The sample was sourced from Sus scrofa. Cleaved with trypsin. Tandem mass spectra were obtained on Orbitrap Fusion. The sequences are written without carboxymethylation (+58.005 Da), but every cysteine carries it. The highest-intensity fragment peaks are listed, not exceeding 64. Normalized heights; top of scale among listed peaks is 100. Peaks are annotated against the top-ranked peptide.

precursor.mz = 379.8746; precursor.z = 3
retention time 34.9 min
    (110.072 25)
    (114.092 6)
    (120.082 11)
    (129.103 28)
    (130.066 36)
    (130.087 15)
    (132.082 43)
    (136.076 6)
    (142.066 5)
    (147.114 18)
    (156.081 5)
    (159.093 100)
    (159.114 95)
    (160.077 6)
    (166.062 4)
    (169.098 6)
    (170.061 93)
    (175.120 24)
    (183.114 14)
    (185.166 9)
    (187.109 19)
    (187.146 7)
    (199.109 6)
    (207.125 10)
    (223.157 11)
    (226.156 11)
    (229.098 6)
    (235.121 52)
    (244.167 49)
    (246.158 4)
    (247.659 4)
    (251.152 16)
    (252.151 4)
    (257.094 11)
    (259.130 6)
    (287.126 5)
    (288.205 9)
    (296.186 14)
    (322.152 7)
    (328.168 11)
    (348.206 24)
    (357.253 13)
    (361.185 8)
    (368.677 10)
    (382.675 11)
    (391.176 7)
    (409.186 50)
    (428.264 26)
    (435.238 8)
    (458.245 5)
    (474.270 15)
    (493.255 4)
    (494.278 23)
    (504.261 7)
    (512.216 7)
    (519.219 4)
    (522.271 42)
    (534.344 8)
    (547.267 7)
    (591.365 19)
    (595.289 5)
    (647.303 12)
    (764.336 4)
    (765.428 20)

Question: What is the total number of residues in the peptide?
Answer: 10 amino acid residues.

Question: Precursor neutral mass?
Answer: That works out to 1136.602 Da: (m/z − 1.00728) × 3.

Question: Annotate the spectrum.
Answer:
147.114 → y1
244.167 → y2
357.253 → y3
247.659 → y4^2+
591.365 → y5
296.186 → y5^2+
765.428 → y7
129.103 → y1-H2O
130.087 → y1-NH3
226.156 → y2-H2O
322.152 → int SPH
348.206 → int PHI
409.186 → int SSPH
435.238 → int SPHI
110.072 → immonium H
159.093 → immonium W

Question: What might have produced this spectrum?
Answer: WSVSSPHIPK
ID confidence: firm